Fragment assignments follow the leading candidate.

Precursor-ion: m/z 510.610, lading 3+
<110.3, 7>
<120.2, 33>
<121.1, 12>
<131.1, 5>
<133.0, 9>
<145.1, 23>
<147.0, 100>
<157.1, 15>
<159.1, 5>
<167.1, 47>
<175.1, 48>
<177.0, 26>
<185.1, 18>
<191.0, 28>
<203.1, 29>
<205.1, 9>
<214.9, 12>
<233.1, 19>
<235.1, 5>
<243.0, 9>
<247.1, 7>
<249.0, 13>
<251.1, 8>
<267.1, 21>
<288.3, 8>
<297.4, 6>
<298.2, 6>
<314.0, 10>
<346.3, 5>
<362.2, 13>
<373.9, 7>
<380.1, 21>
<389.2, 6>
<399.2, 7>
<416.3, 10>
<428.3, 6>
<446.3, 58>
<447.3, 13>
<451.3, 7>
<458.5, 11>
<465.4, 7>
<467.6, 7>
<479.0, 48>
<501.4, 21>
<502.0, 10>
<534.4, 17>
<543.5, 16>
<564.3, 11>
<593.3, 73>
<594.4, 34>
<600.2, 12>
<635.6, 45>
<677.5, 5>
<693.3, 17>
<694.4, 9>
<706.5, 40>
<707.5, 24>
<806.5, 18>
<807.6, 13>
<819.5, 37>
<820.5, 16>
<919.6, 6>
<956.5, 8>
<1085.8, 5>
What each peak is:
m/z 175.1: y1 +R
m/z 389.2: y3 +TI
m/z 446.3: y4 +G
m/z 593.3: y5 +F
m/z 297.4: y5(2+)
m/z 706.5: y6 +L
m/z 819.5: y7 +L
m/z 956.5: y8 +H
m/z 479.0: y8(2+)
m/z 1085.8: y9 +E
m/z 543.5: y9(2+)
m/z 600.2: y10(2+) +I
m/z 635.6: y11(2+) +A
m/z 467.6: y12(3+) +M
m/z 131.1: b2(2+) +EM
m/z 157.1: y1-H2O
m/z 428.3: y4-H2O
m/z 243.0: b2-H2O
m/z 693.3: b6-H2O
m/z 233.1: a2
m/z 110.3: immonium H
m/z 120.2: immonium F
m/z 447.3: y4 isotope
m/z 594.4: y5 isotope
m/z 694.4: b6-H2O isotope
m/z 707.5: y6 isotope
m/z 820.5: y7 isotope
Peptide call: EMAIEHLLFGTIR
Est. probability: 0.99
PTMs: none
Intensity explained: 51%
Cleavages seen: 11 of 12
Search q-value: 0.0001
Observed mass: 1528.808 Da
Residues whose order the peaks leave open: T11-I12

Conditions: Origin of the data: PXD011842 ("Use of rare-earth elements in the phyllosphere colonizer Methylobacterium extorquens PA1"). Taxon: Methylorubrum extorquens PA1. Recorded for this sample: strain: PA1; material: bacterial cells; setting: in planta (Arabidopsis thaliana phyllosphere). The proteins were cleaved with trypsin. Instrument = Orbitrap Fusion; fragmentation = HCD. Low-resolution MS/MS; allow 0.5 m/z on fragment masses.